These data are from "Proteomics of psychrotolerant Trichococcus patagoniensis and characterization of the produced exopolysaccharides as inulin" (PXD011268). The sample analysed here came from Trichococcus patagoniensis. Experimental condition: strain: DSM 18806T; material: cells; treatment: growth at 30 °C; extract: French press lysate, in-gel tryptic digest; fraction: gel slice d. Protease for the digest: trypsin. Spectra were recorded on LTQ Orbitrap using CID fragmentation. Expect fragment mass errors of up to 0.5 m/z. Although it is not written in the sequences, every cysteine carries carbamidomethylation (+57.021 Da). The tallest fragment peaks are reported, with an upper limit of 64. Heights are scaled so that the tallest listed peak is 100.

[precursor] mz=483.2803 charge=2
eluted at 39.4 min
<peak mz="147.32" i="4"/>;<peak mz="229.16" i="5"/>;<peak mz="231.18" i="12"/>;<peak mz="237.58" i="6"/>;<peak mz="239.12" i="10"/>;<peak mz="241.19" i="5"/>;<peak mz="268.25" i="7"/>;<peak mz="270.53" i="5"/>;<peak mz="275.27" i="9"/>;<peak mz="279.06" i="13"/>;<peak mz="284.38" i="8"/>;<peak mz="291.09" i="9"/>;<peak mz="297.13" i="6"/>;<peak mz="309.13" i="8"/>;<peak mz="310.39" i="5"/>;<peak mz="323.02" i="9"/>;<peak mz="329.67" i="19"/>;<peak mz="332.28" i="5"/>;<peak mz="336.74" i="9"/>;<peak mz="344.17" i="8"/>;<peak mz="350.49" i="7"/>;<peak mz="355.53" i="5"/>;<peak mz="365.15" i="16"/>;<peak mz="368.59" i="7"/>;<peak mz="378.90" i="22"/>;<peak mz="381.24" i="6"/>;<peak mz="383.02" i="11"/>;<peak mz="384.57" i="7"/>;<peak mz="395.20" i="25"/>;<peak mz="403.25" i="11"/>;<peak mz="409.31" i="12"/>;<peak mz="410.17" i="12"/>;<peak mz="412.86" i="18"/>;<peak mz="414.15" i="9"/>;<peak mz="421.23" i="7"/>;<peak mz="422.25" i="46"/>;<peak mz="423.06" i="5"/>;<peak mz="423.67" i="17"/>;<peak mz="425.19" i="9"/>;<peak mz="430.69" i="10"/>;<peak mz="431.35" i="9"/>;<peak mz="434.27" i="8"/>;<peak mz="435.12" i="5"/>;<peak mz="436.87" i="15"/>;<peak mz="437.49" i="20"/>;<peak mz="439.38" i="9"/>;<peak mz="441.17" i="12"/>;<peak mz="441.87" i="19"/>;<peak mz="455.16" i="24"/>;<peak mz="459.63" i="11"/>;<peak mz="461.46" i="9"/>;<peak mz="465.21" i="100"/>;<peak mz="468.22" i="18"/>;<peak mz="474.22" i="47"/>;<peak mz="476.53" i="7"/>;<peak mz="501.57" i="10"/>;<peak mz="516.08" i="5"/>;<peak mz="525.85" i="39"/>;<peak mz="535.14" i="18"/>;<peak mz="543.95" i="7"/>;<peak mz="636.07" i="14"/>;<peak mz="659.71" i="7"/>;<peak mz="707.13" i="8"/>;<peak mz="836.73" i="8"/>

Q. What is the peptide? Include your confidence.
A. [Gln->pyro-Glu]-QFATLFKK [confident]

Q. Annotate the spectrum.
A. precursor-H2O++ 474.22 | y3 422.25 | y4 535.14 | y5 636.07 | y6 707.13 | y4++ 268.25 | b5 543.95 | y3 iso1 423.06 | a5 516.08

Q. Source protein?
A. Small ribosomal subunit protein uS4 (rpsD, A0A2T5IR70), residues 67 to 74.

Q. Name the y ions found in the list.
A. y3, y4, y5 and y6.

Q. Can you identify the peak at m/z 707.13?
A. The ion y6 accounts for m/z 707.13: the last 6 residues (ATLFKK), charge 1+.